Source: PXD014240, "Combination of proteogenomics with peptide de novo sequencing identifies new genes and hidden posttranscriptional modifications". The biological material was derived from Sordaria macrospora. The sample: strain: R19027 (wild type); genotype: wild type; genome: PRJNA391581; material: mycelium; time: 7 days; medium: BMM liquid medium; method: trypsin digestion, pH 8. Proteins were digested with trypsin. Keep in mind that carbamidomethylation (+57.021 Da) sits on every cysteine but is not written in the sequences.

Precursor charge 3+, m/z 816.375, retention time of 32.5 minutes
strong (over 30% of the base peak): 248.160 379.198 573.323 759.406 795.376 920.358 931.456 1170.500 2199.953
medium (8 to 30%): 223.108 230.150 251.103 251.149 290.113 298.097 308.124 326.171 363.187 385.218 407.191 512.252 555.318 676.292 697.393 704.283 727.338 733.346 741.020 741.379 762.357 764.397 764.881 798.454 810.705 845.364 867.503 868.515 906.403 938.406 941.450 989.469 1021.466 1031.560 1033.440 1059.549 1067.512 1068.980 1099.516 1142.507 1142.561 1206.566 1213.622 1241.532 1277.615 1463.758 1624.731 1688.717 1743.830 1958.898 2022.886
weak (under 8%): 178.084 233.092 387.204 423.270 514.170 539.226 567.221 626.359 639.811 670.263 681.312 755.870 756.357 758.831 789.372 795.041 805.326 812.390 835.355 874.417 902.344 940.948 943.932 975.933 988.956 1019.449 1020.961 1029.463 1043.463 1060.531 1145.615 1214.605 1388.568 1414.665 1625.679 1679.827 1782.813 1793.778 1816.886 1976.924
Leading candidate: YSGVCHTDLHAM(ox)KGDWPLDTK
Match confidence: 99%
PTMs: oxidation on M12
Elemental formula: C106H159N29O34S2
Matched intensity: 65%
Species: Sordaria macrospora
Precursor neutral mass: 2446.103 Da
Order not fixed by the main ion series: P17-L18, T20-K21
Marked peaks: 223.108 a_2, 230.150 y_2-H2O, 233.092 b_2-H2O, 248.160 y_2, 251.103 b_2, 251.149 internal LH, 290.113 b_3-H2O, 298.097 internal CH, 308.124 b_3, 326.171 internal PLD, 363.187 y_3, 379.198 a_4, 407.191 b_4, 512.252 internal DWPL, 514.170 internal CHTD, 539.226 a_5, 555.318 y_5-H2O, 567.221 b_5, 573.323 y_5, 704.283 b_6, 741.379 y_6-H2O, 755.870 y_13-NH3²⁺, 758.831 b_13²⁺, 759.406 y_6, 764.397 y_13²⁺, 795.041 precursor-CH4SO³⁺, 805.326 b_7, 810.705 precursor-NH3³⁺, 874.417 y_7, 902.344 b_8-H2O, 920.358 b_8, 931.456 y_8, 940.948 y_16²⁺, 1020.961 y_17²⁺, 1033.440 b_9, 1059.549 y_9, 1142.507 y_20²⁺, 1170.500 b_10, 1206.566 y_10, 1213.622 y_11-CH4SO, 1241.532 b_11, 1277.615 y_11, 1388.568 b_12, 1414.665 y_12, 1463.758 y_13-CH4SO, 1679.827 y_15-CH4SO, 1688.717 b_15, 1743.830 y_15, 1816.886 y_16-CH4SO, 1976.924 y_17-CH4SO, 2022.886 y_17-H2O, 2199.953 b_19
Probably mixed in: LGNDSNYGLAAAVHTK (2+, m/z 815.91): 385.218 y_3, 626.359 y_6, 697.393 y_7, 867.503 y_9